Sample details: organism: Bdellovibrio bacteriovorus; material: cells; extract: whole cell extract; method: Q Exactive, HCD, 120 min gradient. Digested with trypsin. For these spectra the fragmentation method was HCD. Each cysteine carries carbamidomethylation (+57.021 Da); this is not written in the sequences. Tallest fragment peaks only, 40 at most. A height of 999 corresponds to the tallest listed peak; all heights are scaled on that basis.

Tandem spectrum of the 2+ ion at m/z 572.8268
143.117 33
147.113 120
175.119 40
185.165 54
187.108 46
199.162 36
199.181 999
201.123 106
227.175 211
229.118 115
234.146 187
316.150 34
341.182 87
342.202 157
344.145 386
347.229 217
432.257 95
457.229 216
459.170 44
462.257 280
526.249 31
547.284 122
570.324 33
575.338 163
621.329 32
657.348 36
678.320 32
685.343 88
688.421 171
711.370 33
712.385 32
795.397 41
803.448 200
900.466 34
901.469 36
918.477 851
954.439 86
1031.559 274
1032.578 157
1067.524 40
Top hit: IIDDILDLSK
Conf.: 75%
Other candidates: LIDDILDISK (prob. 20%)
These differ only by I and L, which have the same mass.
Measured neutral mass: 1143.639 Da
Fragment annotation (best match):
147.113 → y1+
234.146 → y2+
347.229 → y3+
462.257 → y4+
575.338 → y5+
688.421 → y6+
803.448 → y7+
918.477 → y8+
1031.559 → y9+
227.175 → b2+
342.202 → b3+
457.229 → b4+
900.466 → y8-H2O+
199.181 → a2+
201.123 → internal LS
229.118 → internal ID
316.150 → internal DLS
344.145 → internal IDD
901.469 → y8-H2O+ isotope